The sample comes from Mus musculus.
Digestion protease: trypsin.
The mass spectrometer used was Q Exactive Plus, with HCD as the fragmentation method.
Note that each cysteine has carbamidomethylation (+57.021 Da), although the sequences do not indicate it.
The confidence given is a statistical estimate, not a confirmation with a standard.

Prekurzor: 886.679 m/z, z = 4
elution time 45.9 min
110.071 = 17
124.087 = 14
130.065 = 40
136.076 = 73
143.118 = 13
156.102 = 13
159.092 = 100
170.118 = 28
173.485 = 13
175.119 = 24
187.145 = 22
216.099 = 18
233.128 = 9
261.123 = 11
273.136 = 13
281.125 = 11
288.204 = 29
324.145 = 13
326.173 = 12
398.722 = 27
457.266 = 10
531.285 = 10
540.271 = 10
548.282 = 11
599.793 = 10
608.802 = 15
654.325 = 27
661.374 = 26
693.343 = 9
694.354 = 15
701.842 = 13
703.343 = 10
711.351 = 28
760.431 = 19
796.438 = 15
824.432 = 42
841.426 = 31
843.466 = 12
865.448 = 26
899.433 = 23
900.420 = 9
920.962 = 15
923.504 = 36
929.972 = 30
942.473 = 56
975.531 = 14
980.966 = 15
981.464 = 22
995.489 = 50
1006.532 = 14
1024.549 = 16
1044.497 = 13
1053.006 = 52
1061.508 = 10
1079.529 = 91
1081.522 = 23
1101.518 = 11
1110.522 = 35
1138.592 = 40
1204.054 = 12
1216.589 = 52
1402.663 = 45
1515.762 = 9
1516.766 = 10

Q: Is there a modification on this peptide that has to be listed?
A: Yes, list hydroxyisobutyrylation on K16.

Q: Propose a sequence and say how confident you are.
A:
1) YPIEHGIITNWDDMEK(hib)IWHHTFYNELR - very likely, 90%

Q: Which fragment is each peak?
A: immonium W at 159.092 | y8 at 1079.529 | immonium Y at 136.076 | y7 at 942.473 | y9 at 1216.589 | y15^2 at 1053.006 | y14^2 at 995.489 | y10 at 1402.663 | b10 at 1138.592 | b8 at 923.504 | y16^2 at 1110.522 | y6 at 841.426 | y13^2 at 929.972 | y2 at 288.204 | b12-18^2 at 711.351 | b11-17^2 at 654.325 | y12^2 at 865.448 | y1 at 175.119 | int. TN at 216.099 | immonium H at 110.071 | b9 at 1024.549 | y5 at 694.354 | y9^2 at 608.802 | y13-18^2 at 920.962 | b9-18 at 1006.532 | y10^2 at 701.842 | int. WH at 324.145 | y15-17^2 at 1044.497 | b2 at 261.123 | y16-18^2 at 1101.518 | int. EK(hib)I at 457.266 | y8-18 at 1061.508 | y11+i at 1516.766 | y9-18^2 at 599.793 | y4 at 531.285 | y8^2 at 540.271 | a2 at 233.128 | y11 at 1515.762

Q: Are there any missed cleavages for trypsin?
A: Missed sites: 0.

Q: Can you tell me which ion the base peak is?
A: Peak at m/z 159.092, assigned immonium W: the immonium ion of tryptophan.

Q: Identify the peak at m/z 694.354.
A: The signal at m/z 694.354 is annotated y5: the last 5 residues (YNELR), charge 1+.

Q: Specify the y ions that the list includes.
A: y1, y2, y4, y5, y6, y7, y8, y9, y10, y11, y12, y13, y14, y15 and y16.